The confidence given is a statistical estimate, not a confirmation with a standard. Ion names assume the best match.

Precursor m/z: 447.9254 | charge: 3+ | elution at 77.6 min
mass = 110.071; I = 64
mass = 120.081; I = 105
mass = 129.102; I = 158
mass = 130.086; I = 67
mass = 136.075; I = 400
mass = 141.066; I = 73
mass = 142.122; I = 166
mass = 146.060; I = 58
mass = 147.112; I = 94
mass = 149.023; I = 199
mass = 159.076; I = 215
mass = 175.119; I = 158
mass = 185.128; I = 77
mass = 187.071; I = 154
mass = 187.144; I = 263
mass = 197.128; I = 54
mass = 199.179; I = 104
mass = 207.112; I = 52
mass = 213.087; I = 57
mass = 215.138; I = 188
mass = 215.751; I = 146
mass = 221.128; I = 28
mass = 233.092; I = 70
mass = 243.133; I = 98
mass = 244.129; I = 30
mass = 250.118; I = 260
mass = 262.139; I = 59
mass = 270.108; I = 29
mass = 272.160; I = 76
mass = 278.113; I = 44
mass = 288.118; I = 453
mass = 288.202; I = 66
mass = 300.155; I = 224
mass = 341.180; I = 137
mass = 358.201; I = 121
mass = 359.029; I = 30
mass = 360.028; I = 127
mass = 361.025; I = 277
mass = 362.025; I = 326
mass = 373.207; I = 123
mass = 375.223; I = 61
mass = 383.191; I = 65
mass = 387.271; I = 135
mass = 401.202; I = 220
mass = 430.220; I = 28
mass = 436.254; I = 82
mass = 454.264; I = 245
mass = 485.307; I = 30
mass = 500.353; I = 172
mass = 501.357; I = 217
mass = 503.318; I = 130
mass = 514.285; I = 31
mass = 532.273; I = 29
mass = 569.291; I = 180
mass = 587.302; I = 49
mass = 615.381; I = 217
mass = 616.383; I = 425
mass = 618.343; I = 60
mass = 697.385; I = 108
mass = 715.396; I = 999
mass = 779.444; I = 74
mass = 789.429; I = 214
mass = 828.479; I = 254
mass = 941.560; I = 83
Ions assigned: 147.112 (y1 +K), 262.139 (y2 +D), 375.223 (y3 +L), 503.318 (y4 +K), 618.343 (y5 +D), 715.396 (y6 +P), 358.201 (y6++), 828.479 (y7 +I), 941.560 (y8 +I), 215.138 (b2 +IT), 272.160 (b3 +G), 401.202 (b4 +E), 514.285 (b5 +I), 129.102 (y1-H2O), 130.086 (y1-NH3), 244.129 (y2-H2O), 485.307 (y4-H2O), 697.385 (y6-H2O), 197.128 (b2-H2O), 383.191 (b4-H2O), 187.144 (a2), 373.207 (a4), 270.108 (int. TGE-H2O), 288.118 (int. TGE), 300.155 (int. GEI), 341.180 (int. PDK), 454.264 (int. IPDK), 569.291 (int. PDKLD)
Leading candidate: ITGEIIPDKLDK (0.99)
Formula: C60H104N14O20
Matched intensity: 48%
Protein match: NADH-quinone oxidoreductase subunit K (nuoK, B9L621)
Order not fixed by the main ion series: I1-T2

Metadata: Derived from Nautilia sp. PV-1. Experimental condition: strain: PV-1; material: cells; genome: NZ_CP026530. The proteins underwent trypsin digestion. Spectra were acquired on Q Exactive HF.